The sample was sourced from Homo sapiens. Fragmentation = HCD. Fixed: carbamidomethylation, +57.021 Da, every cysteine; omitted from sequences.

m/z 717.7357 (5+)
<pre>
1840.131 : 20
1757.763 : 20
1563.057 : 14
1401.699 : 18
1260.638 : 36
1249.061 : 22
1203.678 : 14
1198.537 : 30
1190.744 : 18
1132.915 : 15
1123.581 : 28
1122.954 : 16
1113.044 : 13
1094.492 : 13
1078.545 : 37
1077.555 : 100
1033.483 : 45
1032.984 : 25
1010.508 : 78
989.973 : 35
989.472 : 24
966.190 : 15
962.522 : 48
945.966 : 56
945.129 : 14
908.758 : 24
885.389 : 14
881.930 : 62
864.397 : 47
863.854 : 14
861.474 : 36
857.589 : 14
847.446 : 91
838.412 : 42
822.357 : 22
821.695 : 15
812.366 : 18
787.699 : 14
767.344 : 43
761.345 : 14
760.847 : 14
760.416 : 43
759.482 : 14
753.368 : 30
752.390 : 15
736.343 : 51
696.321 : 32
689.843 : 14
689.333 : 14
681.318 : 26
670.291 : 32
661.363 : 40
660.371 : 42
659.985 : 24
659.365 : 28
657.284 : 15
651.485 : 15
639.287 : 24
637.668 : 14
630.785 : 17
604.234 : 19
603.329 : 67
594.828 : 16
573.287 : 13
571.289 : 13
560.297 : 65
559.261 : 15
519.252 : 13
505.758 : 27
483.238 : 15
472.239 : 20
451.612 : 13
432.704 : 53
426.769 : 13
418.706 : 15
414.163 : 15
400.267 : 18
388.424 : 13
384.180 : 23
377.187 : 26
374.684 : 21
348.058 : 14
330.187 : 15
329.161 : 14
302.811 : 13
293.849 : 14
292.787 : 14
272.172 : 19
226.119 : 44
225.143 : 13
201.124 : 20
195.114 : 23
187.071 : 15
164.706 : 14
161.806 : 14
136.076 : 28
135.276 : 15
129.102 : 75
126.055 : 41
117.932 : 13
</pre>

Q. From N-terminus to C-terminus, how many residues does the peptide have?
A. 34 residues in total.

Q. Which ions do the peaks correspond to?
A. 272.172 (y2 +PR) | 400.267 (y3 +K) | 560.297 (y4 +C) | 659.365 (y5 +V) | 330.187 (y5++) | 760.416 (y6 +T) | 847.446 (y7 +S) | 1010.508 (y8 +Y) | 505.758 (y8++) | 1123.581 (y9 +L) | 1260.638 (y10 +H) | 752.390 (y12++ +KD) | 838.412 (y14++ +GD) | 881.930 (y15++ +S) | 945.966 (y17++ +GA) | 989.472 (y18++ +S) | 659.985 (y18+++) | 1032.984 (y19++ +S) | 195.114 (b2 +PP) | 736.343 (b7) | 864.397 (b8 +Q) | 432.704 (b8++) | 696.321 (b14++) | 760.847 (b15++ +E) | 639.287 (int. PPSYGH) | 670.291 (int. PSYGHQ) | 136.076 (Y immonium) | 761.345 (b15++ isotope) | 989.973 (y18++ isotope) | 1033.483 (y19++ isotope)

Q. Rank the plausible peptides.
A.
1) PPPSYGHQPQTGSGESSGASGDKDHLYSTVCKPR: 99%

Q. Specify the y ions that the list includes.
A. y2, y3, y4, y5, y6, y7, y8, y9, y10, y12, y14, y15, y17, y18 and y19.